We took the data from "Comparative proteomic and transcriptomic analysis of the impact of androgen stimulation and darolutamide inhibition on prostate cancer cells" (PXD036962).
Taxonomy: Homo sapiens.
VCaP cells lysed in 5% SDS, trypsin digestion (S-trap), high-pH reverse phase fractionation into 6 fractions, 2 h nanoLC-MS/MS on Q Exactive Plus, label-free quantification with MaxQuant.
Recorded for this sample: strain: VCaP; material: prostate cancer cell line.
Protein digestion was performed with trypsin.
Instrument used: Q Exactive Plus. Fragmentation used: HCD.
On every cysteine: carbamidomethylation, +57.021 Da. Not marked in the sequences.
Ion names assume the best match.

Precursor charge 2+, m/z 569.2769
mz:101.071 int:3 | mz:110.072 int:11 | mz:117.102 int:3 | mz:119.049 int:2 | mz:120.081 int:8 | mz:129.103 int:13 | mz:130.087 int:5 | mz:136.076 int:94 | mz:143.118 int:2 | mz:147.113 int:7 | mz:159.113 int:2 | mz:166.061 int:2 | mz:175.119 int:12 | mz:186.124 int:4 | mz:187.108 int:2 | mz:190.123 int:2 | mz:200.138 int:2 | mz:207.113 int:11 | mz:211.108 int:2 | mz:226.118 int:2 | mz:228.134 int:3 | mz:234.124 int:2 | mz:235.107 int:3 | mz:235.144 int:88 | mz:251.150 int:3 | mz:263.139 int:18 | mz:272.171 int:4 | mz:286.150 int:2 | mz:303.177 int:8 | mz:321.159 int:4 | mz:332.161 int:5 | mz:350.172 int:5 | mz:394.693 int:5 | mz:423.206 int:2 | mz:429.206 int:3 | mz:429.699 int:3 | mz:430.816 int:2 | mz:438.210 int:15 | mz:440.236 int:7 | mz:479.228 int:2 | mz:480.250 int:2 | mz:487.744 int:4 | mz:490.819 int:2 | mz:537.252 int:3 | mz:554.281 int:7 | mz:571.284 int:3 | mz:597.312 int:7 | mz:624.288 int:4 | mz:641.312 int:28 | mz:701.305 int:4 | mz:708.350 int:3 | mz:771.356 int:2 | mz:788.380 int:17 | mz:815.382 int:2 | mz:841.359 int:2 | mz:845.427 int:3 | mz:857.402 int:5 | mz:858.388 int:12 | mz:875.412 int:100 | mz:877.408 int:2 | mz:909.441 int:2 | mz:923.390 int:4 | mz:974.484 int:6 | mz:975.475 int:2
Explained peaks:
mz,ion
175.12,y1
303.18,y2
440.24,y3
554.28,y4
641.31,y5
321.16,y5(2+)
788.38,y6
394.69,y6(2+)
875.41,y7
438.21,y7(2+)
974.48,y8
487.74,y8(2+)
263.14,b2
350.17,b3
286.15,y2-17
423.21,y3-17
537.25,y4-17
624.29,y5-17
771.36,y6-17
857.40,y7-18
858.39,y7-17
429.21,y7-18(2+)
429.70,y7-17(2+)
332.16,b3-18
479.23,b4-18
235.14,a2
159.11,internal-VS-28
187.11,internal-VS
207.11,internal-SF-28
235.11,internal-SF
101.07,immonium Q
110.07,immonium H
120.08,immonium F
136.08,immonium Y
Sequence: YVSFSNHQR - near certain, 99%
PTMs: none | Formula: C50H72N16O15 | Calculated mass: 1136.5363 Da | Precursor mass error: +2.6 ppm | Backbone bonds with an ion: 8 of 8 | Observed mass: 1136.539 Da | Stretches of unproven order: none